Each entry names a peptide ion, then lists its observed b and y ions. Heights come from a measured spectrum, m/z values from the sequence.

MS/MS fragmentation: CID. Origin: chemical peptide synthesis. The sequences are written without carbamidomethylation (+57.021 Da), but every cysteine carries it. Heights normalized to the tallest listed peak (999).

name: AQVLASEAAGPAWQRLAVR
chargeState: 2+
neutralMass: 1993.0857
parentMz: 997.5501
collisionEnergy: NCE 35
mz: [299.171, 345.224, 412.255, 458.309, 483.293, 548.822, 570.325, 577.333, 612.852, 614.410, 648.370, 699.367, 712.891, 742.468, 756.408, 768.900, 770.404, 791.926, 825.442, 841.441, 848.468, 860.960, 898.463, 910.494, 928.548, 962.032, 1066.553, 1096.637, 1153.659, 1224.696, 1252.632, 1295.733, 1380.691, 1424.776, 1511.808, 1536.792, 1582.845, 1649.876, 1695.929, 1720.913, 1794.997, 1819.981]
y: [62, 50, 75, 112, 62, 50, 37, 75, 87, 50, 999, 75, 87, 75, 75, 25, 112, 162, 62, 87, 150, 37, 262, 62, 137, 212, 37, 162, 175, 162, 50, 175, 25, 62, 62, 175, 50, 100, 25, 100, 12, 774]
assignment: ["b3", "y3", "b4", "y4", "b5", "y9^2", "b6", "y10^2", "y11^2", "y5", "y12^2", "b7", "y13^2", "y6", "y14^2", "b15^2", "b8", "y15^2", "b16^2", "b9", "y16^2", "b17^2", "b10", "b18^2", "y7", "y18^2", "b12", "y9", "y10", "y11", "b13", "y12", "b14", "y13", "y14", "b15", "y15", "b16", "y16", "b17", "y17", "b18"]

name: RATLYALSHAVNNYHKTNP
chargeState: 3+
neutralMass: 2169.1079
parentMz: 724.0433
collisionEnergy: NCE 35
mz: [230.114, 395.235, 442.277, 459.256, 507.280, 542.799, 543.770, 579.289, 592.333, 596.315, 605.341, 647.818, 649.354, 676.378, 691.334, 706.376, 759.378, 787.907, 789.462, 856.437, 873.421, 876.494, 920.484, 921.468, 971.008, 987.464, 1013.553, 1028.030, 1086.533, 1157.570]
y: [33, 100, 166, 67, 166, 433, 133, 133, 233, 100, 33, 366, 200, 300, 699, 999, 33, 266, 133, 466, 100, 133, 366, 100, 100, 67, 67, 300, 100, 33]
assignment: ["y2", "b7^2", "b4", "y4", "b9^2", "b10^2", "y9^2", "y10^2", "b11^2", "y5", "b5", "y11^2", "b12^2", "b6", "y12^2", "b13^2", "y6", "b14^2", "b7", "b15^2", "y7", "b8", "b16^2", "y16^2", "b17^2", "y8", "b9", "b18^2", "y9", "y10"]

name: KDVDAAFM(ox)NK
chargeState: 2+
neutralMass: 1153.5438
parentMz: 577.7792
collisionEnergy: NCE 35
mz: [244.129, 261.156, 313.652, 447.705, 456.218, 458.225, 504.726, 513.732, 529.262, 555.260, 600.299, 747.367, 812.361, 894.403, 911.429, 1008.445, 1026.456]
y: [230, 10, 100, 20, 420, 20, 20, 30, 200, 70, 20, 50, 10, 140, 999, 200, 20]
assignment: ["b2", "y2", "y5^2", "b8^2", "y8^2", "b4", "b9^2", "y9^2", "b5", "y4", "b6", "b7", "y7", "b8", "y8", "b9", "y9"]

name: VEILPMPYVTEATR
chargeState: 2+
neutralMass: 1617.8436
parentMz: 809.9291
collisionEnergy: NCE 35
mz: [229.118, 342.202, 455.286, 577.294, 582.790, 639.332, 683.380, 695.874, 936.479, 1042.564, 1067.519, 1164.572, 1277.656, 1390.740]
y: [20, 150, 130, 20, 110, 100, 50, 30, 150, 10, 30, 999, 50, 20]
assignment: ["b2", "b3", "b4", "y5", "y10^2", "y11^2", "b6", "y12^2", "y8", "b9", "y9", "y10", "y11", "y12"]

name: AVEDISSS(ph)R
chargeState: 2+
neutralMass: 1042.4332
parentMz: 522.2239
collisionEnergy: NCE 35
mz: [171.113, 175.119, 300.155, 315.136, 342.117, 372.650, 415.182, 429.149, 437.171, 486.705, 516.181, 528.266, 615.298, 629.265, 702.330, 744.292, 869.329, 873.335]
y: [360, 100, 230, 30, 110, 60, 470, 509, 440, 160, 789, 190, 390, 360, 40, 699, 40, 999]
assignment: ["b2", "y1", "b3", "y5^2", "y2", "y6^2", "b4", "y3", "y7^2", "y8^2", "y4", "b5", "b6", "y5", "b7", "y6", "b8", "y7"]

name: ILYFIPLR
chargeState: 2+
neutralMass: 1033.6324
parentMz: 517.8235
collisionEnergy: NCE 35
mz: [227.175, 385.256, 390.239, 404.739, 461.281, 498.340, 537.307, 645.408, 650.391, 808.472, 860.528, 921.556]
y: [340, 330, 180, 320, 40, 190, 100, 310, 190, 999, 10, 30]
assignment: ["b2", "y3", "b3", "y6^2", "y7^2", "y4", "b4", "y5", "b5", "y6", "b7", "y7"]

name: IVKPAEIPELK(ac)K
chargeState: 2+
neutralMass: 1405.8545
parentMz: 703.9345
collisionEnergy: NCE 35
mz: [317.218, 341.255, 376.239, 430.302, 533.811, 597.858, 630.882, 638.387, 647.392, 656.398, 751.471, 769.482, 898.524, 969.562, 977.567, 1066.614, 1090.651, 1194.709, 1260.756]
y: [20, 20, 40, 20, 40, 619, 10, 50, 30, 140, 70, 50, 20, 30, 20, 999, 20, 30, 50]
assignment: ["y2", "b3", "b7^2", "y3", "y9^2", "y10^2", "b11^2", "b6", "y11^2", "y5", "b7", "y6", "y7", "y8", "b9", "y9", "b10", "y10", "b11"]